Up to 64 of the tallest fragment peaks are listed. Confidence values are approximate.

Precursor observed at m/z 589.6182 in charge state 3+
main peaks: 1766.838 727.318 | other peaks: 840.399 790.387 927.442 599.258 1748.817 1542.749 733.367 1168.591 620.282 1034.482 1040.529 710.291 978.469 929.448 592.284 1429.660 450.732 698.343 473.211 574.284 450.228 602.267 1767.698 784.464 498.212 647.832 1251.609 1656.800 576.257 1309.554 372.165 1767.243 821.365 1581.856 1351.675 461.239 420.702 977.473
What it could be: no reliable match
Observed mass: 1765.833 Da

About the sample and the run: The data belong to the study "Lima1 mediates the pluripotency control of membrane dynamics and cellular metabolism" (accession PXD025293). Sampled organism(s): Mus musculus. Recorded for this sample: treatment: proximity-dependent biotinylation of Lima1 interactors; extract: anti-biotin antibody enrichment of biotinylated peptides. Cleaved with trypsin. Data were collected on timsTOF Pro. Where isotope peaks gave a fragment's charge, it was converted to its singly charged m/z.